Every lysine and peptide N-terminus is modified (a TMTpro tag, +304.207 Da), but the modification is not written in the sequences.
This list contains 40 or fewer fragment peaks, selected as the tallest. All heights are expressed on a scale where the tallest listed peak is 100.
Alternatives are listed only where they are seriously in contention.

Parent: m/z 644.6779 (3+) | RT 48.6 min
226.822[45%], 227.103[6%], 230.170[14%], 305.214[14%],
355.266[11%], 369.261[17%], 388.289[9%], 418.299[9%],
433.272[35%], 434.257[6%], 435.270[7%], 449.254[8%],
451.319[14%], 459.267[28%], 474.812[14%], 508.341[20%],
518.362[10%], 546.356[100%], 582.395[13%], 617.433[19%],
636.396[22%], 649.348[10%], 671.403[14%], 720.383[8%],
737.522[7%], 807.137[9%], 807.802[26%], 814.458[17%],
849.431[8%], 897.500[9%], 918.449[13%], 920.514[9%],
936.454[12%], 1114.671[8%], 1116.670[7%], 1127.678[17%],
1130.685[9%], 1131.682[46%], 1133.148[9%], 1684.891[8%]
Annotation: cleaved tag = 305.214, b_1 = 434.257, y_5^2+ = 449.254, y_1 = 451.319, y_2 = 508.341, b_3 = 649.348, y_3 = 671.403, b_4 = 720.383, b_5 = 849.431, y_5 = 897.500, b_6-18 = 918.449, b_6 = 936.454
First choice: EQSAESVPEYGK
Probability correct: 0.99
Next best: none in contention
Modified residues: only the fixed ones
Chemical formula: C72[13C]14H136N16[15N]4O29
Theoretical neutral mass: 1931.0133 Da
Bonds covered: 9 of 11
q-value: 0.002
Peptide ends: one end was not made by the enzyme
Residues whose order the peaks leave open: Q2-S3, P8-E9

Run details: Peptides were generated by digestion with trypsin. The instrument was Orbitrap Fusion Lumos.